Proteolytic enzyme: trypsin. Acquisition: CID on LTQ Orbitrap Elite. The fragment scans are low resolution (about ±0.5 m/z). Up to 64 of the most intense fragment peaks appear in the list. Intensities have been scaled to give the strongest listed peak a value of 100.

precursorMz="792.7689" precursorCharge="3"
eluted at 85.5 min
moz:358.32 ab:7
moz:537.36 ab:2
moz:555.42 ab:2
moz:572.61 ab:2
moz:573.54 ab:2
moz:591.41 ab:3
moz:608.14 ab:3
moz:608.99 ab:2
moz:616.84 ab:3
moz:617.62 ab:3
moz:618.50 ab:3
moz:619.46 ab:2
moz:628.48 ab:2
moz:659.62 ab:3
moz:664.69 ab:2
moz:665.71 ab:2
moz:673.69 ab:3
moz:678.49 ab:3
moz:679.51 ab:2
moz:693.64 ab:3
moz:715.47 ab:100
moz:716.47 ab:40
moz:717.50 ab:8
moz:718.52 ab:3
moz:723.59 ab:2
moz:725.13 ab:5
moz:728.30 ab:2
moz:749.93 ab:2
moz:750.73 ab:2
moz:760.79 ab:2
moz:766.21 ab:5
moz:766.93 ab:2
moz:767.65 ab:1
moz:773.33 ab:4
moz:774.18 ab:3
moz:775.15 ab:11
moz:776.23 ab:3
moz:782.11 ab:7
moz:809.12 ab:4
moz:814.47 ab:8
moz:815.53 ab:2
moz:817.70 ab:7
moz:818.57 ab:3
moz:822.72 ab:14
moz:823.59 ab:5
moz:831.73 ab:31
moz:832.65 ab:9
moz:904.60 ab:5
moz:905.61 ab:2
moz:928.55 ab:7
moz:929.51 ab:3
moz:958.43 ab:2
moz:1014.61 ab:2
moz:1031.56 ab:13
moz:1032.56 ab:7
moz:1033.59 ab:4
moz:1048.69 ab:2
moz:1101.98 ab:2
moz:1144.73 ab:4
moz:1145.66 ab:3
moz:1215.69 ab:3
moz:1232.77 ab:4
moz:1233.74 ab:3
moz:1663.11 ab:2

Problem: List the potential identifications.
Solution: LSKELGYLGSLAICNVPGSSLVR
Confidence: very strong

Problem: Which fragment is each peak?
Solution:
358.32 → y7++
616.84 → b12++
618.50 → y6
673.69 → b13++
715.47 → y7
716.47 → y7 iso1
725.13 → b14++
782.11 → b15++
814.47 → y8
815.53 → y8 iso1
822.72 → b16-H2O++
831.73 → b16++
904.60 → b8
905.61 → b8 iso1
928.55 → y9
929.51 → y9 iso1
1014.61 → y10-NH3
1031.56 → y10
1032.56 → y10 iso1
1144.73 → y11
1145.66 → y11 iso1
1215.69 → y12
1232.77 → b12
1233.74 → b12 iso1

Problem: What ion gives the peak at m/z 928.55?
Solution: That peak, m/z 928.55, is y9: the last 9 residues (NVPGSSLVR), charge 1+.

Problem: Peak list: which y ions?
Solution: y6, y7, y8, y9, y10, y11 and y12.

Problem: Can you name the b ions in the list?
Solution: b8, b12, b13, b14, b15 and b16.

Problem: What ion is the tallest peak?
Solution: m/z 715.47 is due to y7, that is, the last 7 residues (PGSSLVR), charge 1+.